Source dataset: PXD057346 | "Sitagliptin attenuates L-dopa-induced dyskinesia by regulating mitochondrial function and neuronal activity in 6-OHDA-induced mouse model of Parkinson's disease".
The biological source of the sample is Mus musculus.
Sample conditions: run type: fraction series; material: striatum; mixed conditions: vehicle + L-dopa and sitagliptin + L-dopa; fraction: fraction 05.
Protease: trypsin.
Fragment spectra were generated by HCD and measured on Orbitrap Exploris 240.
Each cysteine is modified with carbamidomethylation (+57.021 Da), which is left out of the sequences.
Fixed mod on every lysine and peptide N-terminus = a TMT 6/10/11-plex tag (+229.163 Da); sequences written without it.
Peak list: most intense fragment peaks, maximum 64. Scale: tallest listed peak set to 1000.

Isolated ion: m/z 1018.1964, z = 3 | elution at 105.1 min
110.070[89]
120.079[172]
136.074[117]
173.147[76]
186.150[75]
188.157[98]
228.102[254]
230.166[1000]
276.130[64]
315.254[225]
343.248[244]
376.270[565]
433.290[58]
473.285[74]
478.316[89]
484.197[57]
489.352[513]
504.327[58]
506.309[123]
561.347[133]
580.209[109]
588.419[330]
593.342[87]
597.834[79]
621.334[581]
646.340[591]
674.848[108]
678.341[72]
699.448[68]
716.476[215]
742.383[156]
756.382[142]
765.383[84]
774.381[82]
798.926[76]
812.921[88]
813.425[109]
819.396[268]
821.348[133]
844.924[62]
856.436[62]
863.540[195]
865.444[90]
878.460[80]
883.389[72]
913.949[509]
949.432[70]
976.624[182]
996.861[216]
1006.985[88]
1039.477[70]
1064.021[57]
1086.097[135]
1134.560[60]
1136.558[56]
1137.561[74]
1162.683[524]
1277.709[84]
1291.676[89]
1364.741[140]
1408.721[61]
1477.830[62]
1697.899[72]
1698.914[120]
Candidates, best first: {"IYDM[+15.9949]DKDGYISN[+0.9840]GELFQVLK": 0.99}
Mods: oxidation on M4 and deamidation on N12 | Molecular formula: C130[13C]12H221N26[15N]3O42S | Precursor mass error: -13.4 ppm | Intensity explained: 62% | Species: Mus musculus | Observed mass: 3051.567 Da | Order not fixed by the main ion series: M4-D5, K6-D7, G8-Y9, G13-E14
Assigned peaks: 120.079 immonium F; 136.074 immonium Y; 230.166 intact tag; 276.130 int. FQ; 315.254 a1; 343.248 b1; 376.270 y1; 473.285 int. DK; 478.316 a2; 489.352 y2; 506.309 b2; 588.419 y3; 593.342 a3; 621.334 b3; 678.341 b7++; 699.448 y4-NH3; 716.476 y4; 819.396 b5-CH4SO; 844.924 b10++; 863.540 y5; 883.389 b5; 976.624 y6; 996.861 precursor-CH4SO+++; 1162.683 y8; 1277.709 y9; 1291.676 b7-CH4SO; 1364.741 y10; 1477.830 y11; 1697.899 y13; 1698.914 y13 iso1